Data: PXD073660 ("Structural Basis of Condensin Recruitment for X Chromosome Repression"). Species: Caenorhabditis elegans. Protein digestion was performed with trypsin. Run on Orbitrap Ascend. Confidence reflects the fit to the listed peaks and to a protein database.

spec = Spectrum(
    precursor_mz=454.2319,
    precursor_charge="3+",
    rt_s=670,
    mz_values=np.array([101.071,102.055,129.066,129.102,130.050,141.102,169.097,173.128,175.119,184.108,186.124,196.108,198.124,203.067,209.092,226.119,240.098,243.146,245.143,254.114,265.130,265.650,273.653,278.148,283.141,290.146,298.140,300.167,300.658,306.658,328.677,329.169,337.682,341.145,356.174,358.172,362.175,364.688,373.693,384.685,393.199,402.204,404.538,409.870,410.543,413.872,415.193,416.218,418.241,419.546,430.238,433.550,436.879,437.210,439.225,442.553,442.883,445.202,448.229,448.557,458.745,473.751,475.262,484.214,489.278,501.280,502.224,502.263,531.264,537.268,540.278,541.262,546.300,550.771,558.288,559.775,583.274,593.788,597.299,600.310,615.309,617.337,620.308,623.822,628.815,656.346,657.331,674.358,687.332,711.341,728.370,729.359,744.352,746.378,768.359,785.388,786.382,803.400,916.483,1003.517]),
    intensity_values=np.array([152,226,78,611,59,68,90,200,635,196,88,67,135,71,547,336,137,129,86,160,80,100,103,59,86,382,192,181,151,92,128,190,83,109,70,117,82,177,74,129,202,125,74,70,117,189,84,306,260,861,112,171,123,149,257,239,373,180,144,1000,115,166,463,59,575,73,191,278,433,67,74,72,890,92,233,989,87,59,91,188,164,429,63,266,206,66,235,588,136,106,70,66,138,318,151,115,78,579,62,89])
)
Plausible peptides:
1. NKDSIEQAK(+57.02)DR (confidence 0.70)
2. other (confidence 0.30)
Observed mass: 1359.674 Da
Annotated peaks:
* 101.071 = imm Q
* 102.055 = imm E
* 175.119 = y1+
* 203.067 = DS internal
* 226.119 = b2-NH3+
* 243.146 = b2+
* 273.653 = y4++
* 290.146 = y2+
* 328.677 = y5-H2O++
* 329.169 = y5-NH3++
* 337.682 = y5++
* 341.145 = b3-NH3+
* 358.172 = b3+
* 393.199 = y6-H2O++
* 402.204 = y6++
* 416.218 = y10+++
* 445.202 = b4+
* 448.229 = prec-H2O+++
* 448.557 = prec-NH3+++
* 458.745 = y7++
* 475.262 = y3+
* 502.263 = y8++
* 540.278 = b5-H2O+
* 541.262 = b5-NH3+
* 546.300 = y4+
* 550.771 = y9-H2O++
* 558.288 = b5+
* 559.775 = y9++
* 593.788 = b10++
* 615.309 = y10-NH3++
* 623.822 = y10++
* 656.346 = y5-H2O+
* 657.331 = y5-NH3+
* 674.358 = y5+
* 687.332 = b6+
* 785.388 = y6-H2O+
* 803.400 = y6+
* 916.483 = y7+
* 1003.517 = y8+